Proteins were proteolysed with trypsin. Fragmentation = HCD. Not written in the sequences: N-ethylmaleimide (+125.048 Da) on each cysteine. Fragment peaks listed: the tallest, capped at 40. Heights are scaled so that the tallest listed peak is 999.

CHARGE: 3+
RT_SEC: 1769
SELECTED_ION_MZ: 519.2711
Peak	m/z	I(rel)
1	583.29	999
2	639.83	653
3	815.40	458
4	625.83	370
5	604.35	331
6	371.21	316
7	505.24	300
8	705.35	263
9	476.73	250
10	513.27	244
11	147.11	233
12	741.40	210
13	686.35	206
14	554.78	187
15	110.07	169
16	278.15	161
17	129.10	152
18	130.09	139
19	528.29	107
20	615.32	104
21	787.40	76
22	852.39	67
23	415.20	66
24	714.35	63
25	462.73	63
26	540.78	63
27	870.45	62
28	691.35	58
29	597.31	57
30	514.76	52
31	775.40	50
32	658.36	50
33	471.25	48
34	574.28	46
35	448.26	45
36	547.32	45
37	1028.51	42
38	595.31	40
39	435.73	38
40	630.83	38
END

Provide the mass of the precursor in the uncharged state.
1554.791 Da, the result of (m/z minus 1.00728) times 3.

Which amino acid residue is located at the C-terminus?
Residue: lysine (K).

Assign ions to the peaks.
[(583.29, "b12(2+)"), (639.83, "b13(2+)"), (815.40, "b8"), (604.35, "y6"), (371.21, "y7(2+)"), (505.24, "b10(2+)"), (705.35, "b14(2+)"), (476.73, "b9(2+)"), (513.27, "p-H2O(3+)"), (147.11, "y1"), (741.40, "y7"), (686.35, "b7"), (554.78, "b11(2+)"), (110.07, "immonium H"), (278.15, "y2"), (129.10, "y1-H2O"), (130.09, "y1-NH3"), (528.29, "b5"), (615.32, "b6"), (787.40, "a8"), (415.20, "b4"), (462.73, "y9-NH3(2+)"), (870.45, "y8"), (691.35, "y14-H2O(2+)"), (597.31, "b6-H2O"), (514.76, "y10(2+)"), (658.36, "a7"), (471.25, "y9(2+)"), (574.28, "b12-H2O(2+)"), (448.26, "y4"), (547.32, "y5"), (1028.51, "y10"), (435.73, "y8(2+)"), (630.83, "b13-H2O(2+)")]

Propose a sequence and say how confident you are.
RNGSISAEHGVGIMK
Assignment confidence: 99%
Could also be: none close

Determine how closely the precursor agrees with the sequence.
m/z (calc) = 519.2718; error = -1.4 ppm.

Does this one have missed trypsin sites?
missed=1; after R1.